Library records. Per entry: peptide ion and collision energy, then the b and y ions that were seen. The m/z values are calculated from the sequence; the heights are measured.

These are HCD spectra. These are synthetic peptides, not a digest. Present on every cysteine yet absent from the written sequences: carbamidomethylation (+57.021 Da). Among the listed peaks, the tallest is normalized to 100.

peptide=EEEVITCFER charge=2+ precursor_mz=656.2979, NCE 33
175.119 100 y1+
259.092 11 b2+
388.135 11 b3+
611.261 13 y4+
712.308 72 y5+
825.392 69 y6+
924.461 24 y7+
1053.503 19 y8+

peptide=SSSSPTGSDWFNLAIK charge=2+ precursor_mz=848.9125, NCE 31
147.113 65 y1+
175.071 89 b2+
260.197 34 y2+
262.103 17 b3+
331.234 52 y3+
349.135 10 b4+
444.318 7 y4+
446.188 7 b5+
547.236 2 b6+
558.361 23 y5+
626.322 2 y11++
674.848 100 y12++
705.429 14 y6+
718.364 28 y13++
891.509 23 y7+
1006.536 19 y8+
1093.568 14 y9+
1150.589 55 y10+
1251.637 29 y11+
1348.690 89 y12+
1435.722 9 y13+

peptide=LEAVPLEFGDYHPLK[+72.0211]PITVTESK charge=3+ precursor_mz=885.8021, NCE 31
147.113 17 y1+
234.145 11 y2+
243.134 65 b2+
314.171 100 b3+
389.221 1 y7++
413.239 3 b4+
464.235 7 y4+
563.304 3 y5+
642.874 4 y11++
664.351 10 y6+
686.333 1 b12++
777.435 1 y7+
791.401 4 b14++
874.488 17 y8+
878.959 2 y15++
956.509 3 b9+
1017.015 11 y17++
1073.557 18 y18++
1074.604 4 y9+
1122.083 29 y19++
1171.618 4 y20++
1271.657 4 y22++
1284.741 9 y11+
1371.658 1 b12+
1584.863 2 y13+
1699.890 1 y14+

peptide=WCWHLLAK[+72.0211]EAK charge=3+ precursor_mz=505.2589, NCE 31
147.113 60 y1+
218.150 52 y2+
335.631 22 b4++
347.193 25 y3+
366.219 1 y6++
491.290 60 y8++
547.309 24 y4+
584.330 2 y9++
618.346 100 y5+
684.332 5 b10++
731.430 67 y6+
844.514 17 y7+
981.573 16 y8+
1167.577 2 b8+

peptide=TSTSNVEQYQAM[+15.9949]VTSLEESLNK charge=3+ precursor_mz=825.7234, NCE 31
147.113 27 y1+
189.087 25 b2+
261.156 42 y2+
374.240 17 y3+
461.272 22 y4+
491.210 19 b5+
560.298 4 y10++
590.278 45 b6+
590.314 14 y5+
719.321 7 b7+
719.357 21 y6+
733.364 18 y13++
832.441 31 y7+
847.379 41 b8+
919.473 57 y8+
1010.443 2 b9+
1020.521 100 y9+
1093.518 9 y19++
1119.589 19 y10+
1138.501 26 b10+
1209.538 5 b11+
1266.625 19 y11+
1337.662 10 y12+

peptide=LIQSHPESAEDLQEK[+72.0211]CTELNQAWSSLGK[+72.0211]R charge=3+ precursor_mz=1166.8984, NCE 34
175.119 100 y1+
432.257 50 y3+
632.373 32 y5+
719.405 93 y6+
905.484 95 y7+
976.521 73 y8+
1104.580 28 y9+
1207.559 29 b11+
1218.623 48 y10+
1320.643 20 b12+
1331.707 40 y11+
1448.702 37 b13+
1460.749 21 y12+
1577.744 31 b14+

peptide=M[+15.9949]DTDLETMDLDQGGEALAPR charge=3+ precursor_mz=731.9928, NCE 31
172.108 4 y3++
175.119 100 y1+
263.070 22 b2+
272.172 70 y2+
343.209 63 y3+
364.117 1 b3+
449.741 3 y9++
456.293 20 y4+
479.144 31 b4+
507.254 1 y10++
527.330 25 y5+
592.228 16 b5+
621.310 5 y12++
656.373 2 y6+
713.394 55 y7+
721.271 28 b6+
770.416 77 y8+
822.319 17 b7+
898.474 23 y9+
915.931 6 y17++
1013.501 15 y10+
1068.386 16 b9+
1126.585 12 y11+
1241.612 11 y12+
1296.497 4 b11+
1372.653 3 y13+